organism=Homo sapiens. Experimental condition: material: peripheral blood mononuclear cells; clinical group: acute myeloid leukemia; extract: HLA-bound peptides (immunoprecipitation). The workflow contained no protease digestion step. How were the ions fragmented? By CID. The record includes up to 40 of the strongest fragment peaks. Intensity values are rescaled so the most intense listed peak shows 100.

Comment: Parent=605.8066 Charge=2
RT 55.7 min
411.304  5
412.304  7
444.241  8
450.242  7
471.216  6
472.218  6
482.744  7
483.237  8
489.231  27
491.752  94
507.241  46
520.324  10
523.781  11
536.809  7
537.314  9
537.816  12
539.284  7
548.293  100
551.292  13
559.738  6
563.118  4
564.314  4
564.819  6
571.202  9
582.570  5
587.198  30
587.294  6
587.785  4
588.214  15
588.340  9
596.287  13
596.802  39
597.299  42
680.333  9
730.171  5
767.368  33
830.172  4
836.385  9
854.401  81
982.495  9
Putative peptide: DIKSSETGAFR
ID confidence: 99%
PTMs: none; Chemical formula: C51H83N15O19; Precursor error: -0.3 ppm; Matched intensity: 64%; Backbone bonds with an ion: 7 of 10; From protein: BRCA1-A complex subunit RAP80 (UIMC1, Q96RL1); Residues: 640-650; Protein's organism: Homo sapiens; Stretches of unproven order: G8-R11
Interpreted peaks: {"b4": 444.241, "y4": 450.242, "y9-H2O^2+": 482.744, "y9-NH3^2+": 483.237, "y9^2+": 491.752, "y10-H2O^2+": 539.284, "y10^2+": 548.293, "y5": 551.292, "prec-H2O^2+": 596.802, "prec-NH3^2+": 597.299, "y6": 680.333, "y7": 767.368, "y8-H2O": 836.385, "y8": 854.401, "y9": 982.495}